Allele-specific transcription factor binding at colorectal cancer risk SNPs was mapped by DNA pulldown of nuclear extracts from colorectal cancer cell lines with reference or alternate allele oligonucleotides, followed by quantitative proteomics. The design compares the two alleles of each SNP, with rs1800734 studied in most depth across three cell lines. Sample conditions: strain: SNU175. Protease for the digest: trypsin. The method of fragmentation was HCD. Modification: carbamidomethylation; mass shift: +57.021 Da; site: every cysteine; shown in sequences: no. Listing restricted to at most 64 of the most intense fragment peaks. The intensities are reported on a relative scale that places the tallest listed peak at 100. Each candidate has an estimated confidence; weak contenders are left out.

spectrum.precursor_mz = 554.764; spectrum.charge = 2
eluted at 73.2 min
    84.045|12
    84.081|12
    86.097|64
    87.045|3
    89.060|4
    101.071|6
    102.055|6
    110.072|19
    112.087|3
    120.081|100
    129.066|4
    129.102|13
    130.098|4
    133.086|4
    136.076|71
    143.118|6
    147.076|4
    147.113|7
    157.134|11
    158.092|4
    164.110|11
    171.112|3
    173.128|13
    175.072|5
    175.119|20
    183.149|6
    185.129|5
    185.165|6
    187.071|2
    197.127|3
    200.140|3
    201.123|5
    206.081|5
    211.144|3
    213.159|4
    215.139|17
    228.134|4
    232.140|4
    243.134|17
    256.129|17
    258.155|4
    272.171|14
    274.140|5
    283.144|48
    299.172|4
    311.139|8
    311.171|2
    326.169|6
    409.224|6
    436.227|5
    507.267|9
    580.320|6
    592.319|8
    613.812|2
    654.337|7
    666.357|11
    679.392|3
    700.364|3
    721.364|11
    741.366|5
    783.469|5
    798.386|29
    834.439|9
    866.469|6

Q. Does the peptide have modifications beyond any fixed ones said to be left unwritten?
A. Modifications to report: none.

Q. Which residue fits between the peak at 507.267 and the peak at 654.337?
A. The two peaks differ by 147.070; this matches phenylalanine (F), residue mass 147.068.

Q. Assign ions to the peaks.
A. y1 +R at 175.119, y3 +FN at 436.227, y4 +A at 507.267, y5 +F at 654.337, y6 +S at 741.366, y7 +G at 798.386, b2 +FY at 311.139, y1-NH3 at 158.092, a2 at 283.144, R-NH3 immonium at 112.087, F immonium at 120.081, Y immonium at 136.076

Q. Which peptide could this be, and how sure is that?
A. FYGSFAFNR - 99%

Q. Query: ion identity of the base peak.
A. The signal at m/z 120.081 corresponds to F immonium, namely the immonium ion of phenylalanine.

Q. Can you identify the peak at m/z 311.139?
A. Assignment for m/z 311.139: b2, i.e. the first 2 residues (FY), charge 1+.

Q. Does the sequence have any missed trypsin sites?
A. There are none.